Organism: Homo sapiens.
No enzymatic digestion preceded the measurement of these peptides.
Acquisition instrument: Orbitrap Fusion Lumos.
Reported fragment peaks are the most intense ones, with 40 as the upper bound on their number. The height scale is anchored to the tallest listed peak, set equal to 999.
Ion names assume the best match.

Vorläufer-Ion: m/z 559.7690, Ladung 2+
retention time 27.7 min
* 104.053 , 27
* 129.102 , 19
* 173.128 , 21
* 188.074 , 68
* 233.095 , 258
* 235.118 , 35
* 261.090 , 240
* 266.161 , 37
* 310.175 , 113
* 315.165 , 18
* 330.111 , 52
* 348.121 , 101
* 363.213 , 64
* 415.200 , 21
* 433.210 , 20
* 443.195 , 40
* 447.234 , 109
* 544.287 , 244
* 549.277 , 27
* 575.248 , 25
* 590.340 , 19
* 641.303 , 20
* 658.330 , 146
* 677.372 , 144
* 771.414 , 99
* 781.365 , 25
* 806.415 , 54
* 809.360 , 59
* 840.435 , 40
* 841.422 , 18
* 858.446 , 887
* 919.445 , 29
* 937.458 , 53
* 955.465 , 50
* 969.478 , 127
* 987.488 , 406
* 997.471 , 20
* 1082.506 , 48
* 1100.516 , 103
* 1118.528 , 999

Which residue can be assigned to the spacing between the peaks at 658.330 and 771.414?
The match is leucine or isoleucine (L/I): gap 113.084, residue mass 113.084.

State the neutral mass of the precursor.
First m/z − 1.00728, then × 2: 1117.523 Da.

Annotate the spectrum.
310.175 is y2 +KY | 447.234 is y3 +H | 544.287 is y4 +P | 658.330 is y5 +N | 771.414 is y6 +I | 858.446 is y7 +S | 987.488 is y8 +E | 261.090 is b2 +ME | 348.121 is b3 +S | 575.248 is b5 +IN | 809.360 is b7 +PH | 937.458 is b8 +K | 641.303 is y5-NH3 | 840.435 is y7-H2O | 841.422 is y7-NH3 | 969.478 is y8-H2O | 330.111 is b3-H2O | 443.195 is b4-H2O | 919.445 is b8-H2O | 233.095 is a2 | 781.365 is a7 | 1118.528 is precursor | 235.118 is internal PH | 266.161 is internal HK | 315.165 is internal SIN | 363.213 is internal PHK | 104.053 is M immonium

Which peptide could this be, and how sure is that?
MESINPHKY (near certain)

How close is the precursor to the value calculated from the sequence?
Error +0.7 ppm vs. calculated m/z 559.7686.

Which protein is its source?
Elongator complex protein 1 (ELP1, O95163), residues 827 to 835.